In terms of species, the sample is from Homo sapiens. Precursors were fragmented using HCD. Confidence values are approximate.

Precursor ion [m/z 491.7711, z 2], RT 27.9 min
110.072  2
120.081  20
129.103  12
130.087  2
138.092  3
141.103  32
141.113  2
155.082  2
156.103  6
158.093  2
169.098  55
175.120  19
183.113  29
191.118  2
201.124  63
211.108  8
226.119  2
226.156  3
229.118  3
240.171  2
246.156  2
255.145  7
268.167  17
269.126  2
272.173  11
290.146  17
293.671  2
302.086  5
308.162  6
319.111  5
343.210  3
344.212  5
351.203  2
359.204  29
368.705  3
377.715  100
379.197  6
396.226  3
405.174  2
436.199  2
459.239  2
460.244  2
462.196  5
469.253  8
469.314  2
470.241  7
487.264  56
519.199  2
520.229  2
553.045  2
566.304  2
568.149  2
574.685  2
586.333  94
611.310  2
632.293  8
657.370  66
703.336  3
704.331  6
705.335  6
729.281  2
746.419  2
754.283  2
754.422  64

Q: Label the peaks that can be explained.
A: 175.120 = y1 +R | 272.173 = y2 +P | 359.204 = y3 +S | 487.264 = y4 +Q | 586.333 = y5 +V | 293.671 = y5 2+ | 657.370 = y6 +A | 754.422 = y7 +P | 377.715 = y7 2+ | 229.118 = b2 +EV | 158.093 = y1-NH3 | 255.145 = y2-NH3 | 469.253 = y4-H2O | 470.241 = y4-NH3 | 211.108 = b2-H2O | 308.162 = b3-H2O | 379.197 = b4-H2O | 201.124 = a2 | 141.103 = internal PA-CO | 169.098 = internal PA | 268.167 = internal VPA | 396.226 = internal PAVQ

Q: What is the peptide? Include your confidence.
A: {"EVPAVQSPR": "confident, 99%"}

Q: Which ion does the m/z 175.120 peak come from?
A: Assignment for m/z 175.120: y1, i.e. the last residue (R), charge 1+.